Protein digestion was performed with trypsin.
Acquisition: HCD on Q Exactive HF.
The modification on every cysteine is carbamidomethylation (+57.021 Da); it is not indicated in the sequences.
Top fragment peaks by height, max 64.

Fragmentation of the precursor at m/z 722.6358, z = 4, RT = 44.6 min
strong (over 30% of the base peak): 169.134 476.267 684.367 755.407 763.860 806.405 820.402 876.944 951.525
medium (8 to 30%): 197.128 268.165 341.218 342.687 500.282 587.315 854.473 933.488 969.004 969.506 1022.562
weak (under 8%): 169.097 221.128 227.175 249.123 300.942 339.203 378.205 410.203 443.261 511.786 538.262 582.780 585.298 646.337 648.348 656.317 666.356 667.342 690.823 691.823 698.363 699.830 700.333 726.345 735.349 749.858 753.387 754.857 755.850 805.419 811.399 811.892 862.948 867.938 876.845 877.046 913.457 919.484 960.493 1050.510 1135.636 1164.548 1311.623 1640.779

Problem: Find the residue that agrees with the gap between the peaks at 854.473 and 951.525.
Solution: Spacing 97.052 -> proline (P), residue mass 97.053.

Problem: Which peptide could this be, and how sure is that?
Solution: TFAQHLSQHNFSAGILIAPVAPSGPAQK
ID confidence: 0.99

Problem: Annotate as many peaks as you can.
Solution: y_7 at 684.367; b_15^2 at 820.402; y_10 at 951.525; b_16^2 at 876.944; b_14^2 at 763.860; y_8 at 755.407; y_10^2 at 476.267; internal PV-28 at 169.134; internal APV at 268.165; internal PV at 197.128; b_18^2 iso1 at 969.506; b_17^2 at 933.488; y_7^2 at 342.687; b_18^2 at 969.004; y_9 at 854.473; y_11 at 1022.562; y_5 at 500.282; y_6 at 587.315; b_13^2 at 735.349; y_11^2 at 511.786; b_11^2 at 656.317; y_4 at 443.261; internal AP at 169.097; y_7-18 at 666.356; b_13-18^2 at 726.345; internal APVA at 339.203; internal PSGPAQ at 538.262; b_14-18^2 at 754.857; b_15-17^2 at 811.892; b_16-18^2 at 867.938; y_8^2 at 378.205; b_12^2 iso1 at 700.333; b_8 at 913.457; b_6 at 698.363; b_10^2 at 582.780; b_12^2 at 699.830; b_9 at 1050.510; y_12 at 1135.636; a_2 at 221.128; b_15-18^2 at 811.399; y_7-17 at 667.342; internal IL at 227.175; b_11 at 1311.623; b_2 at 249.123; internal PSGPA at 410.203; b_12-18^2 at 690.823; b_18^3 at 646.337; b_18-17^2 at 960.493; b_10 at 1164.548

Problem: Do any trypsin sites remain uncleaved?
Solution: No missed sites.

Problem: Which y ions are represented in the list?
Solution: y4, y5, y6, y7, y8, y9, y10, y11 and y12.

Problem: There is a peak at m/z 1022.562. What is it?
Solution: Ion y_11 is the peak at m/z 1022.562: the last 11 residues (APVAPSGPAQK), charge 1+.